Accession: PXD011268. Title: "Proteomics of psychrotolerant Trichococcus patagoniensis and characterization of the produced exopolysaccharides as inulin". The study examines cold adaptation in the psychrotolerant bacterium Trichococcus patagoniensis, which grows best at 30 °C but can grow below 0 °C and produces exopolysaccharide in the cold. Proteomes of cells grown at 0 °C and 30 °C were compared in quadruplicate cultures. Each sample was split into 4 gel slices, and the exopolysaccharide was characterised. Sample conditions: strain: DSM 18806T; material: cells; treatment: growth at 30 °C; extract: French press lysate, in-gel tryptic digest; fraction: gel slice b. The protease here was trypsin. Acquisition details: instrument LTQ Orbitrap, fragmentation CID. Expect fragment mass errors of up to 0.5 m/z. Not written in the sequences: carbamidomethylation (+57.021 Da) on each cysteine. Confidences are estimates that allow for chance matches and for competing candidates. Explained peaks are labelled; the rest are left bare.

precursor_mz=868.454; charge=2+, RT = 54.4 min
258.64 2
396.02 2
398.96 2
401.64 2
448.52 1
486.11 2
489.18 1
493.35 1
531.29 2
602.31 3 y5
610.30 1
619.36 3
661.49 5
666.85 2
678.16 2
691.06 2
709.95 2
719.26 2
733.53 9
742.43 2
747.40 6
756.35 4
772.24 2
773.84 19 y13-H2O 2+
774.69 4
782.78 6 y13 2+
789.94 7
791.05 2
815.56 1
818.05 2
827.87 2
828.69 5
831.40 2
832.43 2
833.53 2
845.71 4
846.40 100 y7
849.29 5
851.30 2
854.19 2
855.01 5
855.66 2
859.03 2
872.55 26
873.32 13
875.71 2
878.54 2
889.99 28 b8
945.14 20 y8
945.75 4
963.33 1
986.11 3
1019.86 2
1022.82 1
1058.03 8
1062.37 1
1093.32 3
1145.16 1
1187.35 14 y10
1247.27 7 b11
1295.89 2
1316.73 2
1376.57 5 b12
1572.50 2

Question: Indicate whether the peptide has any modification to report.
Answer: None to report.

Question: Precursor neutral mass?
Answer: In daltons, 1734.893, from (m/z − 1.00728) × 2.

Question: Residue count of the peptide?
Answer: Its length is 15 residues.

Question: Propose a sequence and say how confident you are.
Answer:
  GNTFEELVPFLENVK, probability 0.99

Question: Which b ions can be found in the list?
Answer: b8, b11 and b12.